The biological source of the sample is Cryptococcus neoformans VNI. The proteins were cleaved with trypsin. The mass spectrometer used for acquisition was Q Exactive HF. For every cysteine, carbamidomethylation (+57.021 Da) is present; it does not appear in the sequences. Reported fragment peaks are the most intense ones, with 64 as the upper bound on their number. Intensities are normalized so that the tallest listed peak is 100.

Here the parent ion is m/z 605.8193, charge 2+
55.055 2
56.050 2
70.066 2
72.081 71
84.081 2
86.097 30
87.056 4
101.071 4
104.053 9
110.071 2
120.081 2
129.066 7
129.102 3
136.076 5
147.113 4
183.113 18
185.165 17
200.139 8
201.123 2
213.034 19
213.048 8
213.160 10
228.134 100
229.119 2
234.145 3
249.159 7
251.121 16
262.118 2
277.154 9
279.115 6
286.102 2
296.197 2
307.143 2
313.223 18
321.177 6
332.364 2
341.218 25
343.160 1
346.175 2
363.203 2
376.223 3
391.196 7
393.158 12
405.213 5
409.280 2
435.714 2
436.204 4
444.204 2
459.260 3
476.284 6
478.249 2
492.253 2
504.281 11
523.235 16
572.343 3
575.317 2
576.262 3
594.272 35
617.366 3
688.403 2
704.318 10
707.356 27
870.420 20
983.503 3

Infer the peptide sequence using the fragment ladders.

From precursor m/z 605.8193 and charge 2+, the neutral mass comes to 1209.624 Da.

Start at 19.018 (water plus a proton) and follow the y series from the C-terminus:
y1 147.113: +128.095 = K
y2 234.145: +87.032 = S
y3 321.177: +87.032 = S
y4 436.204: +115.027 = D
y5 523.235: +87.031 = S
y6 594.272: +71.037 = A
y7 707.356: +113.084 = L/I
y8 870.420: +163.064 = Y
y9 983.503: +113.083 = L/I
End of the y ladder to MH+: 227.13 = a mass that would fit A + R, or L/I + N, or Q + V

Starting from a proton (1.007), the b series reads from the N-terminus:
b ion 129.066: +128.059 = a mass that would fit Q, or A + G
b ion 228.134: +99.068 = V
b ion 341.218: +113.084 = L/I
b ion 504.281: +163.063 = Y
b ion 617.366: +113.085 = L/I
b ion 688.403: +71.037 = A

So far the sequence reads <gap 128.059>VLYLASDSSK, with masses in place of the unread parts. Mass does not tell L from I, so L stands for either.

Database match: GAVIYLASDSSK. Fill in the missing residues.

128.059: GA, 128.059 by calculation
Whole peptide: calculated 1209.624 Da, measured 1209.624.

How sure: firm, 99%
What each peak is:
- y1, 147.113
- y2, 234.145
- y3, 321.177
- y4, 436.204
- y5, 523.235
- y6, 594.272
- y7, 707.356
- y8, 870.420
- y8^2, 435.714
- y9, 983.503
- y9^2, 492.253
- b2, 129.066
- b3, 228.134
- b4, 341.218
- b5, 504.281
- b6, 617.366
- b7, 688.403
- y1-H2O, 129.102
- y6-H2O, 576.262
- a2, 101.071
- a3, 200.139
- a4, 313.223
- a5, 476.284
- int. VI-CO, 185.165
- int. VI, 213.160
- int. IY-CO, 249.159
- int. IY, 277.154
- int. VIY, 376.223
- imm(V), 72.081
- imm(K-NH3), 84.081
- imm(L/I), 86.097
- imm(Y), 136.076